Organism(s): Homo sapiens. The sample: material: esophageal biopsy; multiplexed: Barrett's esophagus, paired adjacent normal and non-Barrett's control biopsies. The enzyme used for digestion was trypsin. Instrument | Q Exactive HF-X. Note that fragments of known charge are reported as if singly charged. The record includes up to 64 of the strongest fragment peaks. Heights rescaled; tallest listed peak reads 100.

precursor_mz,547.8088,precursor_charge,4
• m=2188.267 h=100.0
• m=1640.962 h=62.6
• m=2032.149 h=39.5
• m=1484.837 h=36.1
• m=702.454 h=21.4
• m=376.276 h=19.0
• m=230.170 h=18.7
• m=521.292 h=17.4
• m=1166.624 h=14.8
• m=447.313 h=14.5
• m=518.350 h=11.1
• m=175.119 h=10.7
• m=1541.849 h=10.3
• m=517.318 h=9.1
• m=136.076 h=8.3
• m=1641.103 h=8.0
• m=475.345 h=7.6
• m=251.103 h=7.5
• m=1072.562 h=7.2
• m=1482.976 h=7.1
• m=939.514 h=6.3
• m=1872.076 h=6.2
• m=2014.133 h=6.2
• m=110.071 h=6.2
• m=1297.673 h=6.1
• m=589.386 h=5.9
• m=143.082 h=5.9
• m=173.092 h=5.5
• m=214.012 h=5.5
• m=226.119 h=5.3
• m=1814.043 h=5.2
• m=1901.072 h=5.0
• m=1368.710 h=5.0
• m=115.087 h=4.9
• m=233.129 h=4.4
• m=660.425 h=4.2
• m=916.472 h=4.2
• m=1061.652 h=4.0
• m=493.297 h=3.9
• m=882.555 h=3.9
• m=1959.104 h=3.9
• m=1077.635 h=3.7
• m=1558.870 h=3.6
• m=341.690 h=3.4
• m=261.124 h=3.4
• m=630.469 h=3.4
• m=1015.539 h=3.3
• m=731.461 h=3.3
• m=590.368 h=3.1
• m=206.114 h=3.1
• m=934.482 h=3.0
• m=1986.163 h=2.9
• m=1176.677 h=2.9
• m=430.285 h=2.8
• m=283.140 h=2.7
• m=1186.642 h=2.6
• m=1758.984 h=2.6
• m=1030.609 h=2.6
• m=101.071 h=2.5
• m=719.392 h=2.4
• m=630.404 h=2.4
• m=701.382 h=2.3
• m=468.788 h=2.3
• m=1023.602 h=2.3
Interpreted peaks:
ion	m/z
y1+	376.276
y2+	447.313
y3+	518.350
y4+	589.386
y5+	660.425
y6+	731.461
b3+	521.292
b5+	719.392
b8+	934.482
y2-NH3+	430.285
b5-H2O+	701.382
b8-H2O+	916.472
b9-H2O+	1015.539
b10-H2O+	1072.562
b12-H2O+	1297.673
b13-H2O+	1368.710
a3+	493.297
int. GPQ	283.140
immonium Q	101.071
immonium Y	136.076
whole tag	230.170
Best match: (+229.16)-AGYPTGTGVGPQAAAAAAAK(+229.16)
Match confidence: 90%
Modified residues: a TMT 6/10/11-plex tag on the N-terminus and a TMT 6/10/11-plex tag on K20; Calculated monoisotopic mass: 2187.2054 Da; Protein: Elastin (ELN, P15502); Organism: Homo sapiens; Neutral mass: 2187.206 Da; Residues the ladder does not order: A1-Y3, P4-T5, G6-G8, V9-A14